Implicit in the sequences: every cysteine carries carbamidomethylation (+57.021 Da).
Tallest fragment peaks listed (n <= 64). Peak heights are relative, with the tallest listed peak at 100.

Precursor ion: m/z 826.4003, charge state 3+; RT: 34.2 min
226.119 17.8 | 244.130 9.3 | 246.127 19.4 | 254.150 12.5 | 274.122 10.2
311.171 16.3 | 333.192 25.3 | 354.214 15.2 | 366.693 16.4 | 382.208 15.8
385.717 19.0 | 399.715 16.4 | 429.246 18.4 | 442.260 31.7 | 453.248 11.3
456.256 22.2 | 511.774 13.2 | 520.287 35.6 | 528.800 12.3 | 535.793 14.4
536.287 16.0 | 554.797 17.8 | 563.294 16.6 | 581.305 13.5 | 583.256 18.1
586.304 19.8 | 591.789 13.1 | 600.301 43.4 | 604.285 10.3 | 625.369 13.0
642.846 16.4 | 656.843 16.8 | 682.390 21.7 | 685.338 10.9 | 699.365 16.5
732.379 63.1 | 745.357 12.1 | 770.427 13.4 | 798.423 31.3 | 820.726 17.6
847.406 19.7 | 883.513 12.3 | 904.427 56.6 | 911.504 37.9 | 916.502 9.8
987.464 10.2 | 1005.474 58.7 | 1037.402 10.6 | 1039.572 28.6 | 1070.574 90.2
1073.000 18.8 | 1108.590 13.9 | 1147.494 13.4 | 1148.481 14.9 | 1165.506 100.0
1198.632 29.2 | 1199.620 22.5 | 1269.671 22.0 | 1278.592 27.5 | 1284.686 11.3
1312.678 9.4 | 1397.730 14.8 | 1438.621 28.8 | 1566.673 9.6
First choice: KDNRGNLLQCICTGN[Deamidated]GRGEWK
ID confidence: 0.99
Mods: deamidation on N15 | Molecular formula: C101H165N35O34S2 | Mass error: +3.7 ppm | Matched intensity: 62% | Cleavages seen: 12 of 20 | Organism: Homo sapiens | Residues the ladder does not order: K1-D2, N3-N6, G16-E19, W20-K21
Peaks accounted for: 333.192 y2 | 732.379 y6 | 366.693 y6++ | 847.406 y7 | 904.427 y8 | 1005.474 y9 | 1165.506 y10 | 583.256 y10++ | 1278.592 y11 | 1438.621 y12 | 1566.673 y13 | 745.357 y19+++ | 244.130 b2 | 685.338 b6 | 798.423 b7 | 399.715 b7++ | 911.504 b8 | 456.256 b8++ | 1039.572 b9 | 520.287 b9++ | 600.301 b10++ | 1312.678 b11 | 656.843 b11++ | 1073.000 b19++ | 987.464 y9-H2O | 1147.494 y10-H2O | 1148.481 y10-NH3 | 226.119 b2-H2O | 511.774 b9-NH3++ | 591.789 b10-NH3++ | 770.427 a7 | 883.513 a8 | 1284.686 a11 | 820.726 p-NH3+++ | 246.127 int(CI-CO) | 274.122 int(CI)

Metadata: Species of origin: Homo sapiens. Experimental condition: strain: primary adipose-derived stem cells; medium: StemPro E8 serum- and albumin-free medium; time: 24 h preconditioning; method: nanoUPLC C18 reversed phase, Q Exactive Plus, positive mode, label-free. The peptides result from digestion with trypsin. Note that fragmentation was by HCD.